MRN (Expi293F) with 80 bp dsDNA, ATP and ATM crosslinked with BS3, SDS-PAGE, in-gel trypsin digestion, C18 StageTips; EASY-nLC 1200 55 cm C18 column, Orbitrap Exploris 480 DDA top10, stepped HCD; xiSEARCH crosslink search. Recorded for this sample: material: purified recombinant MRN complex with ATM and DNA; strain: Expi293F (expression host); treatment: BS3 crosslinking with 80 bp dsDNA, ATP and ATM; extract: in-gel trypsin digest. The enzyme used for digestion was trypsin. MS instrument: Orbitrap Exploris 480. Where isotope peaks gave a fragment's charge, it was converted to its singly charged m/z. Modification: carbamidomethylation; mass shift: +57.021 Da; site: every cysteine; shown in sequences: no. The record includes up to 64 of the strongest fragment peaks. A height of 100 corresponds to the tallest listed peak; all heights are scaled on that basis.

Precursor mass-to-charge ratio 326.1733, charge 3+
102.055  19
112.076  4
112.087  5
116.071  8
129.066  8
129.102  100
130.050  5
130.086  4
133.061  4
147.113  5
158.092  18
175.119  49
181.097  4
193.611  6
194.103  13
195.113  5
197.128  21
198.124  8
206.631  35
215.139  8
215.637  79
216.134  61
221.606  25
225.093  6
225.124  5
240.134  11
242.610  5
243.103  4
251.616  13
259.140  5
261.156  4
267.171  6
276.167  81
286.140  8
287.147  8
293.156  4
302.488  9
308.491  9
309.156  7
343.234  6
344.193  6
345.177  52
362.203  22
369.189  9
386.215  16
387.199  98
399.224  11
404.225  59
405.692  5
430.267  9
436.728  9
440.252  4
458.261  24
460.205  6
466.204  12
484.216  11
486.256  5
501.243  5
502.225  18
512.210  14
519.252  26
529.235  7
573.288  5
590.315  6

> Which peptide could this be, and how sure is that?
SKEIN[Deamidated]QTR
Est. probability: 99%

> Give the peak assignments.
175.119 (y1 +R); 276.167 (y2 +T); 404.225 (y3 +Q); 519.252 (y4 +N[Deamidated]); 216.134 (b2 +SK); 345.177 (b3 +E); 458.261 (b4 +I); 573.288 (b5 +N[Deamidated]); 287.147 (b5(2+)); 158.092 (y1-NH3); 259.140 (y2-NH3); 386.215 (y3-H2O); 387.199 (y3-NH3); 193.611 (y3-H2O(2+)); 194.103 (y3-NH3(2+)); 501.243 (y4-H2O); 502.225 (y4-NH3); 251.616 (y4-NH3(2+)); 436.728 (y7-NH3(2+)); 198.124 (b2-H2O); 440.252 (b4-H2O); 430.267 (a4); 486.256 (int(KEIN[Deamidated])); 102.055 (immonium E); 112.087 (immonium R-NH3)

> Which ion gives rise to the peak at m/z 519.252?
Peak m/z 519.252 -> y4: the last 4 residues (NQTR), charge 1+.

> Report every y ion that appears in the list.
y1, y2, y3 and y4.

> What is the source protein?
DNA repair protein RAD50 (RAD50, Q92878), residues 584 to 591.

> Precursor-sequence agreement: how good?
That is an error of -0.5 ppm, since the calculated m/z is 326.1735.